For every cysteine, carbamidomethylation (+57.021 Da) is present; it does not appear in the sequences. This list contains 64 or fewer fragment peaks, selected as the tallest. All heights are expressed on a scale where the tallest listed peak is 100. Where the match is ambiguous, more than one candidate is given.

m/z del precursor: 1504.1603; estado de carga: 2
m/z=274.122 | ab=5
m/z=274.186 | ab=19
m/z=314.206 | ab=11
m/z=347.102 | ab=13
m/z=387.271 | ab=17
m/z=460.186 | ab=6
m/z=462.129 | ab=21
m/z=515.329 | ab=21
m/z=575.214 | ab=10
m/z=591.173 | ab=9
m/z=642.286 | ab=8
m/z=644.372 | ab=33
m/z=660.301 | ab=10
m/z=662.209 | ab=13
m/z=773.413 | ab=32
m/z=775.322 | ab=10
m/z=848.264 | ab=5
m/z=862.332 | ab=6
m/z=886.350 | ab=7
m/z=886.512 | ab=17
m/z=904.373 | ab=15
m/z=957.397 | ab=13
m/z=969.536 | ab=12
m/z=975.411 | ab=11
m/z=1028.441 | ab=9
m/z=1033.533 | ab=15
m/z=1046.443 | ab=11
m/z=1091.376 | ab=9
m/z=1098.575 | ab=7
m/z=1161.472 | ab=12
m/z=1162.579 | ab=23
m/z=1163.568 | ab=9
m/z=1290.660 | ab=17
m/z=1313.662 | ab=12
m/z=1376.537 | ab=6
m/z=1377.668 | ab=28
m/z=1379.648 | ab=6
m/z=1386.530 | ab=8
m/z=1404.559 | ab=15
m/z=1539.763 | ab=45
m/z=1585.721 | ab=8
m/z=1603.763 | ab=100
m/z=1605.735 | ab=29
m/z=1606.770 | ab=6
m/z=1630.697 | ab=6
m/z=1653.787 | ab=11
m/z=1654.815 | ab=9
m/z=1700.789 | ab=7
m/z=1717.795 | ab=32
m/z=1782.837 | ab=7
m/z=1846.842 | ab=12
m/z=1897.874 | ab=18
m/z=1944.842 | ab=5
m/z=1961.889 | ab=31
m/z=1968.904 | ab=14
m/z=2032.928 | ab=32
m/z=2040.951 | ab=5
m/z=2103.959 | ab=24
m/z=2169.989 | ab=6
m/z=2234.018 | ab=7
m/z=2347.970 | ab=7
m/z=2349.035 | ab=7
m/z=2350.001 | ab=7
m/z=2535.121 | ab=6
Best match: SLLCGEDEAADENPESQEM(+15.99)LEEQLVR (99%)
Theoretical neutral mass: 3006.3070 Da
Error: -0.3 ppm
Bonds covered: 18 of 25
Source protein: Exportin-5 (XPO5, Q9HAV4)
Measured neutral mass: 3006.306 Da
Peak identities: internal LC 274.122, y2 274.186, b3 314.206, internal CGE 347.102, y3 387.271, internal LCGE 460.186, internal CGED 462.129, y4 515.329, b6-H2O 642.286, y5 644.372, b6 660.301, y6 773.413, b7 775.322, b8-H2O 886.350, y7 886.512, b8 904.373, b9-H2O 957.397, y8-CH4SO 969.536, b9 975.411, b10-H2O 1028.441, y8 1033.533, b10 1046.443, y9-CH4SO 1098.575, b11 1161.472, y9 1162.579, y9 iso1 1163.568, y11-CH4SO 1313.662, y11 1377.668, b13-H2O 1386.530, b13 1404.559, y13-CH4SO 1539.763, y13 1603.763, y14-CH4SO 1653.787, y14-CH4SO iso1 1654.815, y14-NH3 1700.789, y14 1717.795, y15-CH4SO 1782.837, y15 1846.842, y16-CH4SO 1897.874, y16-NH3 1944.842, y16 1961.889, y17-CH4SO 1968.904, y17 2032.928, y18 2103.959

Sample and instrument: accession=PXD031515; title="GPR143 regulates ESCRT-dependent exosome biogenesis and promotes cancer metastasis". The sample is from Homo sapiens. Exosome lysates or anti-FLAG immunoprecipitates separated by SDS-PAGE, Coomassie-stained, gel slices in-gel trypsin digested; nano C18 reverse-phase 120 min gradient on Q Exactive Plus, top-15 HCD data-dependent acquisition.